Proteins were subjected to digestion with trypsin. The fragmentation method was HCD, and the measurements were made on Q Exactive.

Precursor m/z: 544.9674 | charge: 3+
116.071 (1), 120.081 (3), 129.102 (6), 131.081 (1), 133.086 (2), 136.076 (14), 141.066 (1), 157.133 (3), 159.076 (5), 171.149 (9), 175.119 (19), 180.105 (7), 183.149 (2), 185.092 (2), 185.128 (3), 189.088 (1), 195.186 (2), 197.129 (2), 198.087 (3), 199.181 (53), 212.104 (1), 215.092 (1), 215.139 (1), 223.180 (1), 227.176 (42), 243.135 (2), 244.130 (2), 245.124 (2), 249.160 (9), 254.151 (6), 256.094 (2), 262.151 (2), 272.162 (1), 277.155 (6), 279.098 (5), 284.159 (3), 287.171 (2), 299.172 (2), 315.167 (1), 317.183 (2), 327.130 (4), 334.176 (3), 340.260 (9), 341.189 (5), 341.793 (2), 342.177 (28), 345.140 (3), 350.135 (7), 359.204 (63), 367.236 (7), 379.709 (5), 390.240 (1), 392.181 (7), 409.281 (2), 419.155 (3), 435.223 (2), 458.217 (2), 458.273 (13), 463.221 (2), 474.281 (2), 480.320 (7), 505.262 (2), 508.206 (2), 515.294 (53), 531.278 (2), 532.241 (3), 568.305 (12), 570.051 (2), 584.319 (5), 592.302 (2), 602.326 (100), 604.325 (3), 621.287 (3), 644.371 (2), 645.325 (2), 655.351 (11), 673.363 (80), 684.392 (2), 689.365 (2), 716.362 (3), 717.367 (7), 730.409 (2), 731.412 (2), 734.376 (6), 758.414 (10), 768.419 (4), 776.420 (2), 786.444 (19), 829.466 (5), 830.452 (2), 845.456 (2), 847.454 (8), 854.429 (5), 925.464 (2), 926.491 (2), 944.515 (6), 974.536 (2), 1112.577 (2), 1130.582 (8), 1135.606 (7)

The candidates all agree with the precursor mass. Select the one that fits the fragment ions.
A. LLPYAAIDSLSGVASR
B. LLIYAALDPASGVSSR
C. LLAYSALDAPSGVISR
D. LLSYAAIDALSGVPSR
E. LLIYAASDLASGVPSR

LLIYAASDLASGVPSR, choice E.

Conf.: high, 99%
Fragment ions:
internal AS-CO: 131.081
immonium Y: 136.076
internal AS-H2O: 141.066
internal LA-CO: 157.133
internal AS: 159.076
y1: 175.119
y3++: 180.105
internal PS: 185.092
internal LA: 185.128
internal VP: 197.129
a2: 199.181
b2: 227.176
internal SGV: 244.130
y2-NH3: 245.124
internal IY-CO: 249.160
internal GVP: 254.151
y2: 262.151
internal LAS: 272.162
internal IY: 277.155
internal VPS: 284.159
internal ASGV: 315.167
b3: 340.260
y3-H2O: 341.189
y3-NH3: 342.177
internal AASD: 345.140
y3: 359.204
internal LIY: 390.240
y4: 458.273
y5: 515.294
y6-H2O: 584.319
y6: 602.326
y7-H2O: 655.351
y7: 673.363
y8: 786.444
b8: 847.454
y12-H2O: 1112.577
y12: 1130.582